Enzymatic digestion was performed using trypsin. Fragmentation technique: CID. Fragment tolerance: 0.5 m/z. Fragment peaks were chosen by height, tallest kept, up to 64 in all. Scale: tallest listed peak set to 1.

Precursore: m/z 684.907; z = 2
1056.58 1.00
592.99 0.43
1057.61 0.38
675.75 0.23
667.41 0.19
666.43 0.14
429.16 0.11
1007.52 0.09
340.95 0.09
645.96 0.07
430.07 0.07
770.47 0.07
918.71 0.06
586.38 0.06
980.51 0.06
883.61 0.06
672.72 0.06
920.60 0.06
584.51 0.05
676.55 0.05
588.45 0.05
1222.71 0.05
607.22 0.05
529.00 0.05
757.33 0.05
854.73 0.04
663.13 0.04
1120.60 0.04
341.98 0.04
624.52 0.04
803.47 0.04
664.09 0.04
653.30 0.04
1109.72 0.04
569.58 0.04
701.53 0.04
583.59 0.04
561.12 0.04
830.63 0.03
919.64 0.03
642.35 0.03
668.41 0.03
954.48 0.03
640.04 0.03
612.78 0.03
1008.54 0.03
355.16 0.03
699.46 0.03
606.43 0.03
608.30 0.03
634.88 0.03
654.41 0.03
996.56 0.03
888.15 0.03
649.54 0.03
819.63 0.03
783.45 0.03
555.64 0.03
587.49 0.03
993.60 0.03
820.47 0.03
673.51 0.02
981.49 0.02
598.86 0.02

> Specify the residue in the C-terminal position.
Lysine [K].

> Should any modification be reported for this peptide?
None to report.

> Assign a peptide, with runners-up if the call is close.
ALKPEEISQIIK, 99%

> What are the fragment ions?
y5 588.45; y10++ 592.99; parent-H2O++ 675.75; y6 701.53; y7 830.63; b9 996.56; y9 1056.58; y9 isotope 1057.61; b10 1109.72; b11 1222.71

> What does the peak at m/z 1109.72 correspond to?
mz=1109.72; ion=b10; description=the first 10 residues (ALKPEEISQI), charge 1+

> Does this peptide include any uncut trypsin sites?
It has none.